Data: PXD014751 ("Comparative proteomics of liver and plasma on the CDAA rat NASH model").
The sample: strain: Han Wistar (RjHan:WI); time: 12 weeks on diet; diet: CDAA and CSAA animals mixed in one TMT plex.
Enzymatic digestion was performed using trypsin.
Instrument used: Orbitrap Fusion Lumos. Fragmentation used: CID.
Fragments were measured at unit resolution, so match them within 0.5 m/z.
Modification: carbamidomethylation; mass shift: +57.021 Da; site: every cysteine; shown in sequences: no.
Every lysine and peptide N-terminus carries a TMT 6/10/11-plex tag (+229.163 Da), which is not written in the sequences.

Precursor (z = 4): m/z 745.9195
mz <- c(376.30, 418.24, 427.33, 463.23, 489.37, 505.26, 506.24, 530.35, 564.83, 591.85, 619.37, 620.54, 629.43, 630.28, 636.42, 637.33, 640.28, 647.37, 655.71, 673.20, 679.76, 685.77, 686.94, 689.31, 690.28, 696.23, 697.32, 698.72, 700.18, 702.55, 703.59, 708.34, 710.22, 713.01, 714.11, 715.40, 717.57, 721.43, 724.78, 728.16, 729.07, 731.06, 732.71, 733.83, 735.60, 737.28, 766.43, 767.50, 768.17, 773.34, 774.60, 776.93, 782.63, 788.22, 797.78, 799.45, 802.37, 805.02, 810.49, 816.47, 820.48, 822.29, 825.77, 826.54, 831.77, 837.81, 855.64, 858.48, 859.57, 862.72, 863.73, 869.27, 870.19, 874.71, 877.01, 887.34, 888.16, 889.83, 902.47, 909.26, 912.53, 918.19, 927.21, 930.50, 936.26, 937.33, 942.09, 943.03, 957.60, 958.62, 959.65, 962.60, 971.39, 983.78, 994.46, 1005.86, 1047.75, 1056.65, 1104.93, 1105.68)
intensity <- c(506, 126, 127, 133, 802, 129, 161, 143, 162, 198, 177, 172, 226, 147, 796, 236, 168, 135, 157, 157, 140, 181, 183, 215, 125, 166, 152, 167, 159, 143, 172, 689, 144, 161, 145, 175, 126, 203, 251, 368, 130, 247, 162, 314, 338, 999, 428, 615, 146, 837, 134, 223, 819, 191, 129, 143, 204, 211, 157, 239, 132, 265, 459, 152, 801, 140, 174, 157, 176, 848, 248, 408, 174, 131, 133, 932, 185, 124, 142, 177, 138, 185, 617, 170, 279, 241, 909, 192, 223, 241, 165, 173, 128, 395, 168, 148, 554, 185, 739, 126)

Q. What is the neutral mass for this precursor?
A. M = (m/z − 1.00728) × 4 = 2979.649 Da.

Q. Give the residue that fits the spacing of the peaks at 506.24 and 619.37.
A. With a residue mass of 113.08, leucine or isoleucine (L/I) matches the gap of 113.13.

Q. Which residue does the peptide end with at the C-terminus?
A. K = lysine.

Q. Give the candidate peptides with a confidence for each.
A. FEIFPTSISKDELQNHFIK (very strong)

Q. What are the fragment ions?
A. {"y1": 376.30, "y2": 489.37, "b2": 506.24, "b3": 619.37, "y3": 636.42, "y3 iso1": 637.33, "y9++": 686.94, "b4": 766.43, "y4": 773.34, "b10++": 805.02, "b17+++": 831.77, "b11++": 862.72, "b18+++ or y18+++": 869.27, "y11++": 909.26, "b12++": 927.21, "b13++": 983.78, "b14++": 1047.75, "b15++": 1104.93}

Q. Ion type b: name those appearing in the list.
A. b2, b3, b4, b10, b11, b12, b13, b14, b15 and b17.